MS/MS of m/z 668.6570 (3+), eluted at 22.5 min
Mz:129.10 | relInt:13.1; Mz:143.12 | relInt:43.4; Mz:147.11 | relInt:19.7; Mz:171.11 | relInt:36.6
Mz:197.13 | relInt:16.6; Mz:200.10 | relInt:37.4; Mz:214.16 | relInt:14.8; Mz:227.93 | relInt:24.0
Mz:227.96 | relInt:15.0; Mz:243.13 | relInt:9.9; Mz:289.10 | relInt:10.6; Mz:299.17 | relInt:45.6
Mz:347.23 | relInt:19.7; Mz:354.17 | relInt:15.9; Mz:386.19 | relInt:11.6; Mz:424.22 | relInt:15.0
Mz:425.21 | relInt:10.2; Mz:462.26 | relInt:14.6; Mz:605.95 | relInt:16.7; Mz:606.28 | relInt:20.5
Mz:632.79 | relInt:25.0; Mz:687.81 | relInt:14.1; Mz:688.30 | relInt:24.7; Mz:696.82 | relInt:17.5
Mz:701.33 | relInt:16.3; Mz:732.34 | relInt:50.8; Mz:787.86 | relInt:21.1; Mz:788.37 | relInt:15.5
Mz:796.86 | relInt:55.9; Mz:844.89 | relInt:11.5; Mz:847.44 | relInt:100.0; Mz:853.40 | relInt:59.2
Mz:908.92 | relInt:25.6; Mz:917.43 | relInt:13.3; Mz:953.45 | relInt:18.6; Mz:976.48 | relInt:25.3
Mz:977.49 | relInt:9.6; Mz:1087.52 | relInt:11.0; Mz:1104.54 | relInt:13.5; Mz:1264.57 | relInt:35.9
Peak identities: y7 (847.44); y14++ (853.40); y13++ (796.86); y12++ (732.34); b3 (299.17); a2 (143.12); int(AQ) (200.10); b2 (171.11); y10 (1264.57); y15-NH3++ (908.92); y8 (976.48); y10++ (632.79); y11-NH3++ (688.30); y13-H2O++ (787.86); y3 (347.23); y1 (147.11); y11++ (696.82); int(PC[Carbamidomethyl]KDTV) (701.33); y7++ (424.22); y4 (462.26); y11-H2O++ (687.81); y9 (1104.54); y15++ (917.43); y1-H2O (129.10); int(PC[Carbamidomethyl]K) (386.19); y14-NH3++ (844.89); y9-NH3 (1087.52); int(QC[Carbamidomethyl]) (289.10); int(LE) (243.13)
Suggested sequence: VAQLEAQC[Carbamidomethyl]QEPC[Carbamidomethyl]KDTVK (99%)
Modified residues: carbamidomethylation on C8 and carbamidomethylation on C12
Chemical formula: C82H138N24O30S2
Explained intensity: 82%
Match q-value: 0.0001
Order not fixed by the main ion series: V1-A2, P11-K13, T15-V16

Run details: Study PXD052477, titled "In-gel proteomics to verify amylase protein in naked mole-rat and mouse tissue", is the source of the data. Species listed for the study: Mus musculus and Heterocephalus glaber. Sample conditions: extract: in-gel tryptic digest. Proteins were digested with trypsin. Instrument and fragmentation method: Orbitrap Exploris 480, HCD.